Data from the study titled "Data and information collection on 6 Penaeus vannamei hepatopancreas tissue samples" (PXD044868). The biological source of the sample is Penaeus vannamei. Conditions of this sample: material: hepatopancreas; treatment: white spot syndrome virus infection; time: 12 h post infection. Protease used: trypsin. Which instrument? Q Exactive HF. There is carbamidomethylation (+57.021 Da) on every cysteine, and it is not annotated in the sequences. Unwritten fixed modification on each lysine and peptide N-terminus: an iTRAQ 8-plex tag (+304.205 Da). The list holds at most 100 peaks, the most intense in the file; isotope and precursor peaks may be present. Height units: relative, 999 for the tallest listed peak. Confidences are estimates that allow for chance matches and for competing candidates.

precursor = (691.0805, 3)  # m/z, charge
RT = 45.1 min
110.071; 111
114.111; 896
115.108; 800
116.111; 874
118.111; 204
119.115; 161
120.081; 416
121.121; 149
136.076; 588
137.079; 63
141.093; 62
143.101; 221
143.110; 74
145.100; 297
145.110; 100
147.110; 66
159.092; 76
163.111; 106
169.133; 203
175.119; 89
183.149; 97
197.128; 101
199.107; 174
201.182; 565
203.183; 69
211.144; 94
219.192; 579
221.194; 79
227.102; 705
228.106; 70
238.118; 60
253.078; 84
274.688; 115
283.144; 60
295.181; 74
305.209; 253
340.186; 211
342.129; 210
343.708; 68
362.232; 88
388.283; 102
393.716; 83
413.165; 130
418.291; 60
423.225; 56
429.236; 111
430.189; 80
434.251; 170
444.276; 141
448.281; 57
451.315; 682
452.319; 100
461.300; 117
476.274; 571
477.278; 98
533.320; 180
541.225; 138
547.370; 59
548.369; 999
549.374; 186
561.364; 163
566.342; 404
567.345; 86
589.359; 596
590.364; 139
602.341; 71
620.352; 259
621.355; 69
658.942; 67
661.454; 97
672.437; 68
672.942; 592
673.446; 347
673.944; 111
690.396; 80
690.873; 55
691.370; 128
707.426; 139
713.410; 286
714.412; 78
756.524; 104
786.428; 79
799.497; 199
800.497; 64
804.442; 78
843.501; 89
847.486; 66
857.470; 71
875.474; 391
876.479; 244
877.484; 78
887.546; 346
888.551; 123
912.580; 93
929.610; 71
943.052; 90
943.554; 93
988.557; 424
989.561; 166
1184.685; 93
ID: EVSPSALPVPEIPK
Certainty: 99%
Modified residues: only the fixed ones | Precursor error: +0.5 ppm | Share of listed intensity explained: 42% | Measured neutral mass: 2070.220 Da | Order not shown by the fragments: P4-S5, P8-V9, P10-E11
Matched peaks: 114.111 is reporter; 115.108 is reporter; 116.111 is reporter; 118.111 is reporter; 119.115 is reporter; 121.121 is reporter; 274.688 is y2^2+; 305.209 is whole tag; 340.186 is int. PEI; 423.225 is int. PVPE; 434.251 is b1; 444.276 is y5^2+; 451.315 is y1; 452.319 is y1 iso1; 533.320 is b2; 548.369 is y2; 549.374 is y2 iso1; 602.341 is b3-18; 620.352 is b3; 621.355 is b3 iso1; 661.454 is y3; 786.428 is b5-18; 804.442 is b5; 857.470 is b6-18; 875.474 is b6; 887.546 is y5; 888.551 is y5 iso1; 988.557 is b7; 989.561 is b7 iso1; 1184.685 is b9
Probable co-eluting peptide: GNLPLLKPEDAQYFDK, 4+, precursor 690.90. Ions: 476.274 is b2; 566.342 is y2; 589.359 is b3; 713.410 is y3; 799.497 is b5; 876.479 is y4; 912.580 is b6